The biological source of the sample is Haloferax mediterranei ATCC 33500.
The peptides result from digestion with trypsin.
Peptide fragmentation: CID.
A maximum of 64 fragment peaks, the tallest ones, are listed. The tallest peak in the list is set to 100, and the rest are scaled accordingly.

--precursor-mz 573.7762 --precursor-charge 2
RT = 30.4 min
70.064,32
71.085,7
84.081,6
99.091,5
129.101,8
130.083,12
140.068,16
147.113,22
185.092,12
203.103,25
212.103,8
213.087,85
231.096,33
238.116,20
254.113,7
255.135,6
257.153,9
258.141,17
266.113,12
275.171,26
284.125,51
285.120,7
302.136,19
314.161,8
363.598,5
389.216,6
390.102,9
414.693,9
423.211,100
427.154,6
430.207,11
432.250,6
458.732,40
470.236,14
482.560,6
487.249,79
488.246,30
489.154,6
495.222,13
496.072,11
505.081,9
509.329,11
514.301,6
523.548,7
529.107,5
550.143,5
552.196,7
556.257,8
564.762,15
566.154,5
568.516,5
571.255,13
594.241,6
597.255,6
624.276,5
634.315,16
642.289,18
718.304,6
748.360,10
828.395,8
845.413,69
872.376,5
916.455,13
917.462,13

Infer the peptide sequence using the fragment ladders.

The neutral mass is 1145.538 Da for the 2+ precursor at m/z 573.7762.

y series, read from the C-terminus, beginning at water plus a proton (19.018):
y1 147.113: +128.095 = K
y2 275.171: +128.058 = Q
y4 487.249: +212.078 = tentatively D + P, order unknown
y5 634.315: +147.066 = F
y6 748.360: +114.045 = N
y7 845.413: +97.053 = P
y8 916.455: +71.042 = A
End of the y ladder to MH+: 230.09 = tentatively E + T, or M + V, order unknown

b series, read from the N-terminus, starting from a proton (1.007):
b2 231.096: +230.089 = tentatively E + T, order unknown
b3 302.136: +71.040 = A
b? 872.376: +570.240 = a stretch of undetermined residues
Whole peptide (MH+, less water) minus the last b ion: 256.16 = tentatively K + Q, order unknown

Combined: (230.089 Da)APNF(212.078 Da)QK. These steps give only the mass of each gap.

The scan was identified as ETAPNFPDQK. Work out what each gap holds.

230.089 = ET (calculated 230.090)
212.078 = PD (calculated 212.080)
The whole peptide comes to 1145.535 Da, against 1145.538 measured.

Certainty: 0.99
Fragment ions:
  147.113 y1
  275.171 y2
  487.249 y4
  634.315 y5
  748.360 y6
  845.413 y7
  423.211 y7^2+
  916.455 y8
  458.732 y8^2+
  231.096 b2
  302.136 b3
  872.376 b8
  129.101 y1-H2O
  258.141 y2-NH3
  828.395 y7-NH3
  414.693 y7-NH3^2+
  213.087 b2-H2O
  284.125 b3-H2O
  495.222 b5-H2O
  642.289 b6-H2O
  203.103 a2
  564.762 precursor-H2O^2+
  212.103 internal-PN
  430.207 internal-APNF
  70.064 immonium P
  84.081 immonium K-NH3
  917.462 y8 M+1